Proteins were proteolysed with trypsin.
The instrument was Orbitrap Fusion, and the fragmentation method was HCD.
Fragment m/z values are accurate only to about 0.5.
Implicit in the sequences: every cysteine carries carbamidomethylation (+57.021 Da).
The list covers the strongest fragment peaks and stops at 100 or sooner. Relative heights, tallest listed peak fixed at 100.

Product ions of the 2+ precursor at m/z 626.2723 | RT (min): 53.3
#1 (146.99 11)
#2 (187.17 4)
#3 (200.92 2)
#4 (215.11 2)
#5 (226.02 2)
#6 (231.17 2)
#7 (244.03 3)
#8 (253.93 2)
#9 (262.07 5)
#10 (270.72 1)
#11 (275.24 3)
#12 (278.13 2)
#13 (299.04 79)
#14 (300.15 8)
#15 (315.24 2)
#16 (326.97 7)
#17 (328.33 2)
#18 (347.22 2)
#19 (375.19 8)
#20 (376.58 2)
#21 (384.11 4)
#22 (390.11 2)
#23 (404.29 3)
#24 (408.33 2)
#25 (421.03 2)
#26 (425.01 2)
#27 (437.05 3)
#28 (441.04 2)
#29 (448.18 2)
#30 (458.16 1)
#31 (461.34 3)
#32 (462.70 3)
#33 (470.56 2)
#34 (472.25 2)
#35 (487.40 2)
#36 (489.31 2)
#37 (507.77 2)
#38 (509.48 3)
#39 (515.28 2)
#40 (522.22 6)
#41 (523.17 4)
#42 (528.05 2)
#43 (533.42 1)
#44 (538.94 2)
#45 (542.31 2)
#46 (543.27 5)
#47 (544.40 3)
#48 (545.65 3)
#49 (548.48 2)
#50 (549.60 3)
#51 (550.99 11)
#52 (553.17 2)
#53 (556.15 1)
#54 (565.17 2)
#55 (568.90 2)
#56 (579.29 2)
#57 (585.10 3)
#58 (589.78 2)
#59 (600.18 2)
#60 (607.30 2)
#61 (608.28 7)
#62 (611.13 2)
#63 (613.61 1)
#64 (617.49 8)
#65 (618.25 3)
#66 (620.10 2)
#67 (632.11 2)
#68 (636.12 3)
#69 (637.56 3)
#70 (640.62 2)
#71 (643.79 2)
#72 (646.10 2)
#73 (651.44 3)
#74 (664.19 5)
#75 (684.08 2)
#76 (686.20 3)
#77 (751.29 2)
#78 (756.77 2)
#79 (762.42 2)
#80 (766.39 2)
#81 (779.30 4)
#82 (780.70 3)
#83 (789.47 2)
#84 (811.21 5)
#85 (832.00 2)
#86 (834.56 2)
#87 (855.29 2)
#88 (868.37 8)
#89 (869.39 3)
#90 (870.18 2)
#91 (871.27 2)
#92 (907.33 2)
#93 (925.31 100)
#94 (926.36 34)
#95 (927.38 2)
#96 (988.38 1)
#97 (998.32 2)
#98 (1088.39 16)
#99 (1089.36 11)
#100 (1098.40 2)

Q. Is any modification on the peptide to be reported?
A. No.

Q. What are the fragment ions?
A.
146.99 → y1 +K
262.07 → y2 +D
375.19 → y3 +I
522.22 → y4 +F
811.21 → y6 +CE
868.37 → y7 +G
925.31 → y8 +G
1088.39 → y9 +Y
326.97 → b2 +YY
384.11 → b3 +G
441.04 → b4 +G
244.03 → y2-18
907.33 → y8-18
299.04 → a2
869.39 → y7 isotope
926.36 → y8 isotope
1089.36 → y9 isotope

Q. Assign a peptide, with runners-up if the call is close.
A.
1) YYGGCEFIDK 99%